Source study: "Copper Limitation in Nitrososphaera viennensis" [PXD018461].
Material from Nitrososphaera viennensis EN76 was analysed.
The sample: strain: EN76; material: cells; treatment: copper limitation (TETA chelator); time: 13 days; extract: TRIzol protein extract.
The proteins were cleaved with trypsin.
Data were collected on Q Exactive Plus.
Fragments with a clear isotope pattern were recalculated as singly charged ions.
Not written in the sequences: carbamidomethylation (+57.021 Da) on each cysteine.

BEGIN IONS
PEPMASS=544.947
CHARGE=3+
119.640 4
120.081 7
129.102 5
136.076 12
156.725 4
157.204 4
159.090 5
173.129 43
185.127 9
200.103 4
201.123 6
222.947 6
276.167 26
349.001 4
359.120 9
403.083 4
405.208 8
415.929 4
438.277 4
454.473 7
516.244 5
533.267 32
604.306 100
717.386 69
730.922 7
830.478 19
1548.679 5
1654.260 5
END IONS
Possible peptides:
1. TVNDEMLIIAQETR	0.99
Molecular formula: C68H117N19O25S
Matched intensity: 79%
Cleavages seen: 7 of 13
Taxon: Nitrososphaera viennensis
Neutral mass: 1631.819 Da
Order taken from the database: T1-V2, N3-L7, T13-R14
Fragment matches:
173.129 → a2
185.127 → internal-IA
200.103 → internal-AQ
201.123 → b2
276.167 → y2
359.120 → internal-NDE
405.208 → y3
516.244 → y4-NH3
533.267 → y4
604.306 → y5
717.386 → y6
830.478 → y7